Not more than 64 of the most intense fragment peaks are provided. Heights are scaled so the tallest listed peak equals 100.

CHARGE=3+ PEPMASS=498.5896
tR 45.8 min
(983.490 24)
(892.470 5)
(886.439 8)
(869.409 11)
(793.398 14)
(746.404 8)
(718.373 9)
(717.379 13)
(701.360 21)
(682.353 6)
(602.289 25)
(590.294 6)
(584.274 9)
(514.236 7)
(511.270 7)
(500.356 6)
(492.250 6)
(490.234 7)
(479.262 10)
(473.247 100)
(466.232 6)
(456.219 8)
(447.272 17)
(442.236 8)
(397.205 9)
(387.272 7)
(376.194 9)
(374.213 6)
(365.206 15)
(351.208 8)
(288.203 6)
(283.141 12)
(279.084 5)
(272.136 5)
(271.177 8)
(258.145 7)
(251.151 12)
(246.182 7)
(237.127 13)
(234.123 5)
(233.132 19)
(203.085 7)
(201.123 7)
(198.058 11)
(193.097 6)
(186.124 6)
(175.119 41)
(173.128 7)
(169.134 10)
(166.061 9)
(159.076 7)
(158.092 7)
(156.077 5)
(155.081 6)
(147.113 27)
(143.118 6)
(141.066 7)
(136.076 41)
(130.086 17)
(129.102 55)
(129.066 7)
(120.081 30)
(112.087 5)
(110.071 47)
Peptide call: M(+15.99)IIHPGQVEPSNR 0.99
Molecular formula: C63H104N20O20S
Monoisotopic mass: 1492.7456 Da
Error: +0.9 ppm
Explained intensity: 52%
Bond coverage: 8 of 12
Species: Dehalobacter restrictus
Residues whose order the peaks leave open: M1-I3, G6-Q7, S11-N12
Assignments:
m/z 110.07: imm. H
m/z 112.09: imm. R-17
m/z 155.08: int PG
m/z 158.09: y1-17
m/z 175.12: y1
m/z 233.13: a2
m/z 237.13: y4^2
m/z 251.15: int IH
m/z 272.14: y2-17
m/z 283.14: int PGQ
m/z 374.21: b3
m/z 376.19: y3
m/z 397.21: b7^2
m/z 447.27: b4-64
m/z 456.22: y4-17
m/z 473.25: y4
m/z 492.25: y9^2
m/z 511.27: b4
m/z 584.27: y5-18
m/z 602.29: y5
m/z 701.36: y6
m/z 793.40: b7
m/z 869.41: y8-17
m/z 886.44: y8
m/z 892.47: b8
m/z 983.49: y9

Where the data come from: Enzyme: trypsin. Measured on Orbitrap Exploris 480 (HCD).